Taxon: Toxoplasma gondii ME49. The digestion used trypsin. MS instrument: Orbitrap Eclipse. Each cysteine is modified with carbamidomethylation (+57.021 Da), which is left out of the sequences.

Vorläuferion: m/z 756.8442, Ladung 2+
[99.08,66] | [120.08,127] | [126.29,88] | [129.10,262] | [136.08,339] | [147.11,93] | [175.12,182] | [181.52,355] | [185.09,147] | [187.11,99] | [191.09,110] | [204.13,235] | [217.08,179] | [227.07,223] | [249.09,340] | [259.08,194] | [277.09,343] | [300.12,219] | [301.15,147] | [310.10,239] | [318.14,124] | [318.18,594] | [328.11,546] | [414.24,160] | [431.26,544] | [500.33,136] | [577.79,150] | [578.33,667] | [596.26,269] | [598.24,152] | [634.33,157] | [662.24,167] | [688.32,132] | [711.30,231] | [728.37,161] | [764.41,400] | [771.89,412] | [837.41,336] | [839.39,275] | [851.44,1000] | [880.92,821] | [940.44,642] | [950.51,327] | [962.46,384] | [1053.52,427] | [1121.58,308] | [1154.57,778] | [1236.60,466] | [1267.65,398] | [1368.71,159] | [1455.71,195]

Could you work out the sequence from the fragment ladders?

With a charge of 2+, the precursor at m/z 756.8442 amounts to 1511.674 Da as a neutral molecule.

y-ion ladder, read starting at the C-terminus, from H2O plus a proton (19.018):
y1 147.11: +128.09 = K
y2 204.13: +57.02 = G
y3 318.18: +114.05 = N
y4 431.26: +113.08 = L/I
y5 578.33: +147.07 = F
y6 764.41: +186.08 = W
y7 851.44: +87.03 = S
y8 950.51: +99.07 = V
y10 1121.58: +171.07 = a mass that would fit G + N
y11 1236.60: +115.02 = D
From the final y ion to the full peptide (MH+): 276.08 = a mass that would fit E + M(+15.99)

b ladder, read from the N-terminal end, beginning with a proton (1.007):
b2 277.09: +276.08 = a mass that would fit E + M(+15.99)
b? 662.24: +385.15 = a gap (residues unknown)

Combined: (276.08 Da)D(171.07 Da)VSWFLNGK. These steps give only the mass of each gap. Mass does not tell L from I, so L stands for either.

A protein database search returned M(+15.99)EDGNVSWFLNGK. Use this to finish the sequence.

276.08: M(+15.99)E, 276.078 by calculation
171.07: GN, 171.064 by calculation
The peptide's calculated mass is 1511.671 Da.

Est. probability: 99%
Identified fragments: 120.08 (imm F), 129.10 (y1-H2O+), 147.11 (y1+), 187.11 (y2-NH3+), 204.13 (y2+), 249.09 (a2+), 259.08 (b2-H2O+), 277.09 (b2+), 301.15 (y3-NH3+), 318.18 (y3+), 328.11 (b3-CH4SO+), 414.24 (y4-NH3+), 431.26 (y4+), 578.33 (y5+), 662.24 (b6+), 764.41 (y6+), 851.44 (y7+), 950.51 (y8+), 1121.58 (y10+), 1236.60 (y11+)